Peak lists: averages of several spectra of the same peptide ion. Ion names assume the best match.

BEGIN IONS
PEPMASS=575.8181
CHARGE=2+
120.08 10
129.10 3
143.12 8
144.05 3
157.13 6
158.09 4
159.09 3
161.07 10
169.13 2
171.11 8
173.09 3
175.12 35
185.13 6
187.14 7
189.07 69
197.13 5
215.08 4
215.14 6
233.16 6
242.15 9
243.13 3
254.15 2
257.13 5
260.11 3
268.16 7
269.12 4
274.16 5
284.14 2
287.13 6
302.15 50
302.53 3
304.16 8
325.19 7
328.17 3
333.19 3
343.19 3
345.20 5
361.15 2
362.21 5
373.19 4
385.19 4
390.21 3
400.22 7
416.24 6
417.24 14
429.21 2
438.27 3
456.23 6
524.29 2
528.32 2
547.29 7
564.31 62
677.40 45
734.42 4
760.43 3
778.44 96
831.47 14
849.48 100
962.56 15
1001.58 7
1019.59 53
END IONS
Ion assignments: 120.08 imm F; 143.12 internal GL-CO; 157.13 internal LA-CO; 158.09 y1-NH3; 161.07 a2; 171.11 internal GL; 173.09 internal AT; 175.12 y1; 185.13 internal LA; 187.14 internal TI-CO; 189.07 b2; 197.13 internal TI-H2O; 215.14 internal TI; 242.15 internal GLA; 243.13 internal LE; 274.16 a3; 284.14 b3-H2O; 287.13 y2-NH3; 302.15 b3; 304.16 y2; 343.19 internal GLAT; 345.20 a4; 362.21 internal TIF; 373.19 b4; 390.21 internal FLE; 400.22 y3-NH3; 416.24 y7-H2O²⁺; 417.24 y3; 456.23 b5-H2O; 547.29 y4-NH3; 564.31 y4; 677.40 y5; 760.43 y6-H2O; 778.44 y6; 831.47 y7-H2O; 849.48 y7; 962.56 y8; 1001.58 y9-H2O; 1019.59 y9
Candidate: MGLATIFLER
How sure: secure
Modified residues: none
Formula: C52H87N13O14S
Intensity explained: 90%
From protein: Succinate--CoA ligase [ADP-forming] subunit beta (sucC, P0A836)
Protein's organism: Escherichia coli

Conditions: The biological material was derived from Escherichia coli. The technique used to fragment the peptides was HCD.